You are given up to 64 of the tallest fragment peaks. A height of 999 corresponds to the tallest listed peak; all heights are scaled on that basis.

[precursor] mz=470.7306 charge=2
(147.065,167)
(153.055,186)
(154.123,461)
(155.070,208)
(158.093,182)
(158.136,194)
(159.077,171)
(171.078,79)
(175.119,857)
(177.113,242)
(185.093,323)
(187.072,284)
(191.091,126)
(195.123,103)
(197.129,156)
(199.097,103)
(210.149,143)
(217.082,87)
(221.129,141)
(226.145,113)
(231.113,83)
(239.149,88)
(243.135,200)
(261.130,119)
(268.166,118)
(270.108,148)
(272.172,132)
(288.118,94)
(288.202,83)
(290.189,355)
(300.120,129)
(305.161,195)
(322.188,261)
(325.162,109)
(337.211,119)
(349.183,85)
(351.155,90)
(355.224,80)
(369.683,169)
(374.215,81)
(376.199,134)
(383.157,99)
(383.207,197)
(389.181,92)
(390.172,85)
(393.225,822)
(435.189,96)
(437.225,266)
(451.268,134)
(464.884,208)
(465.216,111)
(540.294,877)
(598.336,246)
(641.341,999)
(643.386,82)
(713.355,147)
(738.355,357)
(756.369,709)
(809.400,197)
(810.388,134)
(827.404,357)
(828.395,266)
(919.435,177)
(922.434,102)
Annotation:
175.119 → y1
322.188 → y2
393.225 → y3
540.294 → y4
641.341 → y5
756.369 → y6
827.404 → y7
185.093 → b2
300.120 → b3
158.093 → y1-NH3
305.161 → y2-NH3
376.199 → y3-NH3
738.355 → y6-H2O
369.683 → y6-H2O^2
809.400 → y7-H2O
383.157 → b4-H2O
159.077 → internal-AD-CO
187.072 → internal-AD
217.082 → internal-DT
270.108 → internal-ADT-H2O
288.118 → internal-ADT
435.189 → internal-ADTF
Call: [+42.0106]-AADTFAFR
Posterior probability: 0.99
Modifications: acetylation on the N-terminus
Theoretical neutral mass: 939.4450 Da
Precursor mass error: +1.7 ppm
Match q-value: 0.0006
Order not fixed by the main ion series: none

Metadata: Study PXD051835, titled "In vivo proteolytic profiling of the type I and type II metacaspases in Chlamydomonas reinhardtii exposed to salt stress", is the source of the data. The sample was taken from Chlamydomonas reinhardtii. Sample conditions: material: cells; extract: N-terminal peptides enriched by strong cation exchange; mix: wild type (light label) and metacaspase mutant (heavy label). Digestion protease: trypsin. Setup: Q Exactive HF, HCD.